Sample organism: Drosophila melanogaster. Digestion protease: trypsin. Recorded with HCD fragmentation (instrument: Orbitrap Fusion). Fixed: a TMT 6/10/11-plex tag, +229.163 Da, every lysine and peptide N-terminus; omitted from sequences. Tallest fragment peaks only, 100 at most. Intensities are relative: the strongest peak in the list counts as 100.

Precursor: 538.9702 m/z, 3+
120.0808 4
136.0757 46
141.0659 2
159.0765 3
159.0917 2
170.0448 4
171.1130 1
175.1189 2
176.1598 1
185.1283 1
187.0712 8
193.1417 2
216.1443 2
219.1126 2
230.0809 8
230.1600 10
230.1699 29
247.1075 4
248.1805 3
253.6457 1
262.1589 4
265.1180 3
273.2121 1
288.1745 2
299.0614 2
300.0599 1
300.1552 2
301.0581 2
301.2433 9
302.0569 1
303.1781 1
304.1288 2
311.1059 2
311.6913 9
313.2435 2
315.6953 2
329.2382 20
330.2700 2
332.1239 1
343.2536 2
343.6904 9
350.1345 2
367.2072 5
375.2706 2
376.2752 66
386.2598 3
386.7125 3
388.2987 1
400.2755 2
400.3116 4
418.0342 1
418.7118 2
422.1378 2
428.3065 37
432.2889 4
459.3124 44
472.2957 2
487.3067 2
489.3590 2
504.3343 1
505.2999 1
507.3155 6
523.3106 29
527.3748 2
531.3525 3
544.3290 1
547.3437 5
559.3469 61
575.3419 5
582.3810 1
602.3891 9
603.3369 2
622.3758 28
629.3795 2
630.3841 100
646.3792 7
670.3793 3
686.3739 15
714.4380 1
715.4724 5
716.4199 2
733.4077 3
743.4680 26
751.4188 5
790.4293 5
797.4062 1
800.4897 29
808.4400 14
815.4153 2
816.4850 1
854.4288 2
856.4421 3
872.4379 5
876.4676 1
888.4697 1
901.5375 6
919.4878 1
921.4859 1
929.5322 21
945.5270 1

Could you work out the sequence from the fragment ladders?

The neutral mass of the precursor (m/z 538.9702, 3+) is 1613.889 Da.

y series from the C-terminal end, starting value H2O + H+ (19.018):
y1 376.2752: +357.2574 = K(+229.16)
y2 523.3106: +147.0354 = M(+15.99)
y3 686.3739: +163.0633 = Y
y4 815.4153: +129.0414 = E
y5 872.4379: +57.0226 = G
Intact peptide (MH+) less the final y ion: 742.46 = a stretch of undetermined residues

b ladder, starting at 1.007 for a proton, read from the N-terminus:
b1 329.2382: +328.2309 = V with the terminal +229.16
b2 428.3065: +99.0683 = V
b3 559.3469: +131.0404 = M
b4 630.3841: +71.0372 = A
b5 743.4680: +113.0839 = L/I
b6 800.4897: +57.0217 = G
b7 929.5322: +129.0425 = E
Gap between the last b ion and the whole peptide (MH+, less water): 667.35 = a stretch of undetermined residues

The sequence assigned to this spectrum is VVMALGEYM(+15.99)K, and its computed mass is 1613.893 Da. Note that the steps do not separate L from I.

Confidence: confident, 99%
Explained peaks:
* 136.0757 = imm. Y
* 159.0765 = internal-GE-CO
* 171.1130 = internal-LG
* 185.1283 = internal-AL
* 187.0712 = internal-GE
* 230.1600 = y2-CH4SO++
* 230.1699 = cleaved tag
* 253.6457 = y2-NH3++
* 262.1589 = y2++
* 300.1552 = internal-LGE
* 301.2433 = a1
* 311.1059 = internal-YM(+15.99)
* 311.6913 = y3-CH4SO++
* 329.2382 = b1
* 332.1239 = internal-GEY-H2O
* 343.6904 = y3++
* 350.1345 = internal-GEY
* 376.2752 = y1
* 400.3116 = a2
* 428.3065 = b2
* 459.3124 = y2-CH4SO
* 505.2999 = y2-H2O
* 523.3106 = y2
* 531.3525 = a3
* 559.3469 = b3
* 602.3891 = a4
* 622.3758 = y3-CH4SO
* 630.3841 = b4
* 686.3739 = y3
* 715.4724 = a5
* 743.4680 = b5
* 751.4188 = y4-CH4SO
* 797.4062 = y4-H2O
* 800.4897 = b6
* 808.4400 = y5-CH4SO
* 815.4153 = y4
* 854.4288 = y5-H2O
* 872.4379 = y5
* 901.5375 = a7
* 929.5322 = b7